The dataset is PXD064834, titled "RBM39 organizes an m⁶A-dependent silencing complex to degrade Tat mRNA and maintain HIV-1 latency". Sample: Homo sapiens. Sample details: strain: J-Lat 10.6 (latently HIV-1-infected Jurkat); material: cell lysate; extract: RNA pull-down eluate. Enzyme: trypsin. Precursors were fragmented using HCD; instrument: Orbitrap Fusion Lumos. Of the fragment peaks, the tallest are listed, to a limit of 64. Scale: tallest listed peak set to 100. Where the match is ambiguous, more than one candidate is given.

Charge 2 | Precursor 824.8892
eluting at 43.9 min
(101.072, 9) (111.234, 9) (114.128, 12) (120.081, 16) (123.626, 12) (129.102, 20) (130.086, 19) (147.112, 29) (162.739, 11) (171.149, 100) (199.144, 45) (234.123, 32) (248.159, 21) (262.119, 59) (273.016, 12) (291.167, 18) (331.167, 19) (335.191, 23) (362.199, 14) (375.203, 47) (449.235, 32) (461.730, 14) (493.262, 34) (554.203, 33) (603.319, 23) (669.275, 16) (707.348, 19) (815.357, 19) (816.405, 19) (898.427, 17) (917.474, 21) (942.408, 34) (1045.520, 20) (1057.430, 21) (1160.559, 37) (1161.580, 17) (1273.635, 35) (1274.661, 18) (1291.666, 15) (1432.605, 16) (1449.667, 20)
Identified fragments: 147.11 is y1 +K, 248.16 is y2 +T, 335.19 is y3 +S, 493.26 is y5 +SA, 707.35 is y7 +DV, 199.14 is b2 +VV, 554.20 is b5 +SE(+23.96)D, 942.41 is b8 +FLQ, 1057.43 is b9 +D, 129.10 is y1-H2O, 130.09 is y1-NH3, 1432.61 is y13-H2O, 171.15 is a2, 101.07 is Imm-Q, 120.08 is Imm-F
Likeliest peptide: VVSEDFLQDVSASTK plus an aluminium ion in place of three protons (+23.958 Da), site not determined
Confidence: 0.90
Protein: Poly [ADP-ribose] polymerase 1 (PARP1, P09874) | Neutral mass: 1647.764 Da